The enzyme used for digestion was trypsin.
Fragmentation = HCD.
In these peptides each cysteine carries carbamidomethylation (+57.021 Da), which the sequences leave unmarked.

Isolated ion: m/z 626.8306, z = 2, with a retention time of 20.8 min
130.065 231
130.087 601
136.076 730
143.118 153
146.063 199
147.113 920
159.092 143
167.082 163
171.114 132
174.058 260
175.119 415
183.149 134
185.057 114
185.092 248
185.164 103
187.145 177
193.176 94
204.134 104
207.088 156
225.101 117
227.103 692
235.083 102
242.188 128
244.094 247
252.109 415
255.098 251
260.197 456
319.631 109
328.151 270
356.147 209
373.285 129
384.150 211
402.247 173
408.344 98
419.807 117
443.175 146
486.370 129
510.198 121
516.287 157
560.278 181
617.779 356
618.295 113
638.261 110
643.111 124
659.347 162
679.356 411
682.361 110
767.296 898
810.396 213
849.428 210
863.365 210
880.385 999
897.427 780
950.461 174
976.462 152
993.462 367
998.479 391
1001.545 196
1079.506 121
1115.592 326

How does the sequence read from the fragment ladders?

The uncharged mass of the precursor at m/z 626.8306 (2+) is 1251.647 Da.

y ions read from the C-terminal end; the starting point is water plus a proton (19.018):
y1 147.113: +128.095 = K
y2 260.197: +113.084 = L/I
y3 373.285: +113.088 = L/I
y4 486.370: +113.085 = L/I
y? 1001.545: +515.175 = residues not identified by this step
y? 1115.592: +114.047 = N
Step from the final y ion to the whole peptide (MH+): 137.06 = H

The b series is read from the N-terminus and starts from a proton (1.007):
b2 252.109: +251.102 = maybe H + N; order not shown
b4 510.198: +258.089 = possibly E + E
b5 638.261: +128.063 = Q
b6 767.296: +129.035 = E
b7 880.385: +113.089 = L/I
b8 993.462: +113.077 = L/I
From the final b ion to the whole peptide (MH+ minus water): 241.18 = maybe K + L/I; order not shown

The steps fix HN<258.089>QELLLK, where a mass stands for residues that they leave open. L is written for L/I.

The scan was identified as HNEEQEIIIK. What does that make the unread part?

- EE: calculated 258.085, observed 258.089
Calculated mass 1251.646 Da; observed 1251.647 Da.

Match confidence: confident, 99%
What each peak is: 880.385 b7, 147.113 y1, 767.296 b6, 130.087 y1-NH3, 260.197 y2, 252.109 b2, 993.462 b8, 1115.592 y9, 384.150 b6²⁺, 863.365 b7-NH3, 1001.545 y8, 373.285 y3, 486.370 y4, 242.188 y2-H2O, 510.198 b4, 638.261 b5, 319.631 b5²⁺, 235.083 b2-NH3